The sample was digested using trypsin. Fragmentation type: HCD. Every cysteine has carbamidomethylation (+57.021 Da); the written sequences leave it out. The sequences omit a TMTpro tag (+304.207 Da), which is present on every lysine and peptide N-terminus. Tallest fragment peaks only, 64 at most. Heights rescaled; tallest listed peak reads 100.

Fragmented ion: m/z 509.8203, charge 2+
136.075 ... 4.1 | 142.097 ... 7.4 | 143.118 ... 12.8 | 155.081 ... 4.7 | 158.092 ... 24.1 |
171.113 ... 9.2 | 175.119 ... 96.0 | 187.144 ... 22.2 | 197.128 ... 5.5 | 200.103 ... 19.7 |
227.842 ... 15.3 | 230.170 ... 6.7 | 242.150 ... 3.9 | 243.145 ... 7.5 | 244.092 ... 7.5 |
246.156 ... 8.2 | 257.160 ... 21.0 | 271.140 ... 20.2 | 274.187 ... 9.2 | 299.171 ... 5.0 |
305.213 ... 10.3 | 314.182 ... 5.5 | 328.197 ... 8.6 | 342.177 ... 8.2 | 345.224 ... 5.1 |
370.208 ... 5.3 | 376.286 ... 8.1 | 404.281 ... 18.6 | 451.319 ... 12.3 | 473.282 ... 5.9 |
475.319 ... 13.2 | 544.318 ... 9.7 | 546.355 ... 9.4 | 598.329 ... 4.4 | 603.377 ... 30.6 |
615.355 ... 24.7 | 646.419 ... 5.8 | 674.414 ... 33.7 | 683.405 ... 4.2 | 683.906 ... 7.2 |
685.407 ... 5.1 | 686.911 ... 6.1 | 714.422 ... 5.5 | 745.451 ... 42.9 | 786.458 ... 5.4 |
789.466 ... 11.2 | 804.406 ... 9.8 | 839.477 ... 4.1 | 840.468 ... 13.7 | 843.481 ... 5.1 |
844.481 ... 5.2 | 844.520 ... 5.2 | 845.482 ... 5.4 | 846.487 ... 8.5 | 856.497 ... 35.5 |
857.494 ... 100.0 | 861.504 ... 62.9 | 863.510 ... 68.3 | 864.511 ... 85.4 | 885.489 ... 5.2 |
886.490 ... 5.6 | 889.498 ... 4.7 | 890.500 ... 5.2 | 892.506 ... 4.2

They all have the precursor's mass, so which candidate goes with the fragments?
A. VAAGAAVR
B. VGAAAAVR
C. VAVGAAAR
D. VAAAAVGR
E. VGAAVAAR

Selected: A, VAAGAAVR. Matched b and y ions by option: 13 for A, 9 for B, 7 for C, 8 for D and 6 for E.

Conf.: almost certain
Assigned peaks: 175.119 (y1), 745.451 (b6), 674.414 (b5), 603.377 (b4), 615.355 (y7), 158.092 (y1-NH3), 257.160 (y2-NH3), 271.140 (internal AAGA), 200.103 (internal AAG), 404.281 (b1), 475.319 (b2), 305.213 (intact tag), 544.318 (y6), 546.355 (b3), 274.187 (y2), 328.197 (y3-NH3), 376.286 (a1), 473.282 (y5), 646.419 (a5), 844.520 (b7), 345.224 (y3), 299.171 (internal GAAV), 598.329 (y7-NH3), 242.150 (internal AAV)